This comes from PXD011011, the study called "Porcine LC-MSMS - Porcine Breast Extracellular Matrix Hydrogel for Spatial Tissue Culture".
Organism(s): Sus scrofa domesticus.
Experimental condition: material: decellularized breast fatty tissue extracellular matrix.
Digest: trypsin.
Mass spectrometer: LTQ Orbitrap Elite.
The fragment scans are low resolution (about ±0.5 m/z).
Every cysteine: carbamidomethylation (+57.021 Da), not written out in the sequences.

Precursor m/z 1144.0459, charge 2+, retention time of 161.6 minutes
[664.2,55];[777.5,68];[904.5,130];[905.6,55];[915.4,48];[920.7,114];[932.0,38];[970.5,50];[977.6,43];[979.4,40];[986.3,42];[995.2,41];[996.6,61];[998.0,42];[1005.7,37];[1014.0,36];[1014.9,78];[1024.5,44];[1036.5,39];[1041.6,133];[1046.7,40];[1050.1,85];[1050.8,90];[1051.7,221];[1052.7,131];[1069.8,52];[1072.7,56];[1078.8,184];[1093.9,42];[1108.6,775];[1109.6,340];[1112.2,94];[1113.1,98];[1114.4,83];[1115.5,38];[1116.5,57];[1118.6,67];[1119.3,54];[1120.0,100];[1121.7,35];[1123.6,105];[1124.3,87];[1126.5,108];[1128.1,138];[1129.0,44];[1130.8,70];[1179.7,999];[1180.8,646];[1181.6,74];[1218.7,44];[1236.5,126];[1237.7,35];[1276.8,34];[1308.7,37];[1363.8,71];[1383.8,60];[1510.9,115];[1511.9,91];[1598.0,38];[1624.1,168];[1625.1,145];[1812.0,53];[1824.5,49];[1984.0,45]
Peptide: FRCPETLFQPSFIGMESAGI (prob. 0.99)
Formula: C103H155N25O30S2
Intensity explained: 65%
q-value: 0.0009
Cleavage: one end was not made by the enzyme
Assignments:
mz,ion
1179.7,b9
1108.6,y11
1180.8,b9+i
1109.6,y11+i
1051.7,b8
1078.8,b19(2+)
1624.1,b13
1625.1,b13+i
1052.7,b8+i
904.5,b7
1236.5,y12
1510.9,b12
1511.9,b12+i
1050.1,b18(2+)
1363.8,b11
777.5,y8
1383.8,y13
905.6,b7+i
664.2,y7
1812.0,b15
1984.0,y18
1218.7,y12-18
1598.0,y15
1237.7,y12+i
1276.8,b10